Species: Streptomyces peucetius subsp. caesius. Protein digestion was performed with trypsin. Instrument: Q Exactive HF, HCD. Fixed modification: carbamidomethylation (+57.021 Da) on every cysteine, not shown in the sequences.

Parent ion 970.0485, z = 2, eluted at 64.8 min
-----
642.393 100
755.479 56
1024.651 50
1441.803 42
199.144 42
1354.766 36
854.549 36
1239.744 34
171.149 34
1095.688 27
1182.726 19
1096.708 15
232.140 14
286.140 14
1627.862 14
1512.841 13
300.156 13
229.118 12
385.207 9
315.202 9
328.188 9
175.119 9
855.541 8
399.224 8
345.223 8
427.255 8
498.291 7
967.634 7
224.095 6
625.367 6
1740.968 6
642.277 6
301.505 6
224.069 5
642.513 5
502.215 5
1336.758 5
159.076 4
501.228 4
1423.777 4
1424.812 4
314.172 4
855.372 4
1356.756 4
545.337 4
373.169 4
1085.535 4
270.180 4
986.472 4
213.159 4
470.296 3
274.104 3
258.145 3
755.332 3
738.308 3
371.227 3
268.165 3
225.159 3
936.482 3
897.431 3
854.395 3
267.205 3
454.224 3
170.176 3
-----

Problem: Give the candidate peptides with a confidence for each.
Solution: VVIDASN[+0.9840]GSAGLVLPSLLGR
Reliability: 99%

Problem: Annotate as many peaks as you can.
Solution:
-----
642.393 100 [y6+]
755.479 56 [y7+]
1024.651 50 [y10+]
1441.803 42 [y15+]
199.144 42 [b2+]
1354.766 36 [y14+]
854.549 36 [y8+]
1239.744 34 [y13+]
171.149 34 [a2+]
1095.688 27 [y11+]
1182.726 19 [y12+]
1096.708 15 [none]
232.140 14 [y2+]
286.140 14 [none]
1627.862 14 [y17+]
1512.841 13 [y16+]
300.156 13 [internal IDA]
229.118 12 [internal ID]
385.207 9 [none]
315.202 9 [none]
328.188 9 [internal VID]
175.119 9 [y1+]
855.541 8 [none]
399.224 8 [internal VIDA]
345.223 8 [y3+]
427.255 8 [b4+]
498.291 7 [b5+]
967.634 7 [y9+]
224.095 6 [none]
625.367 6 [y6-NH3+]
1740.968 6 [y18+]
642.277 6 [none]
301.505 6 [none]
224.069 5 [none]
642.513 5 [none]
502.215 5 [none]
1336.758 5 [y14-H2O+]
159.076 4 [internal AS]
501.228 4 [none]
1423.777 4 [y15-H2O+]
1424.812 4 [none]
314.172 4 [none]
855.372 4 [none]
1356.756 4 [none]
545.337 4 [y5+]
373.169 4 [none]
1085.535 4 [b12+]
270.180 4 [internal GLV]
986.472 4 [none]
213.159 4 [internal VI]
470.296 3 [a5+]
274.104 3 [internal DAS]
258.145 3 [none]
755.332 3 [none]
738.308 3 [none]
371.227 3 [internal SLLG]
268.165 3 [none]
225.159 3 [none]
936.482 3 [none]
897.431 3 [b10-H2O+]
854.395 3 [none]
267.205 3 [none]
454.224 3 [none]
170.176 3 [none]
-----

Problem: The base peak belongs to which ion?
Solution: At m/z 642.393: y6+, corresponding to the last 6 residues (PSLLGR), charge 1+.

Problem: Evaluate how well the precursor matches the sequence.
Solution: A theoretical m/z of 970.0466 puts the error at +2.0 ppm.

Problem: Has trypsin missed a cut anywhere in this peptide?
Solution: No.